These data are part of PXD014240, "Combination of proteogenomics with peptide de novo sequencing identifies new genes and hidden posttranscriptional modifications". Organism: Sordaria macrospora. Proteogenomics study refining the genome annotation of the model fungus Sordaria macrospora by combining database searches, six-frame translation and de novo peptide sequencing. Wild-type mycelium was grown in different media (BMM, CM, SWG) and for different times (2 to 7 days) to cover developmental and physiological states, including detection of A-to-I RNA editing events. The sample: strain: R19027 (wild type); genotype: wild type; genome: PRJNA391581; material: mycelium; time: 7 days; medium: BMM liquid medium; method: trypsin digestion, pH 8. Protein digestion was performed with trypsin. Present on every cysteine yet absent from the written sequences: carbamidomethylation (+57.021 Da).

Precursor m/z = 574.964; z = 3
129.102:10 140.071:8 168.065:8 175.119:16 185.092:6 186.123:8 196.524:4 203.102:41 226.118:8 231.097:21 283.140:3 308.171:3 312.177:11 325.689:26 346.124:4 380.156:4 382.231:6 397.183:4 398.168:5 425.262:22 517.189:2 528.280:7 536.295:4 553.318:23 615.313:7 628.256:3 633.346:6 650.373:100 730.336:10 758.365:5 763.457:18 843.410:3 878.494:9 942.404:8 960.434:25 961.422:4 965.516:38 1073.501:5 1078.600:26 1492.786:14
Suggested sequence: TEDNGKISDLPQLHR
Estimated confidence: very strong
Next best: none close
Modifications: none
Molecular formula: C72H119N23O26
Bonds covered: 11 of 14
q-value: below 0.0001
Protein match: Cupin type-2 domain-containing protein (SMACR_03348, A0A8S8ZK08)
Species: Sordaria macrospora
Annotation: y1 (175.119); GK internal (186.123); a2 (203.102); PQ internal (226.118); b2 (231.097); y2 (312.177); y5++ (325.689); b3 (346.124); y6++ (382.231); y3 (425.262); b5 (517.189); y4-NH3 (536.295); y4 (553.318); b6-NH3 (628.256); y5-NH3 (633.346); y5 (650.373); b7 (758.365); y6 (763.457); b9 (960.434); y8 (965.516); b10 (1073.501); y9 (1078.600); y13 (1492.786)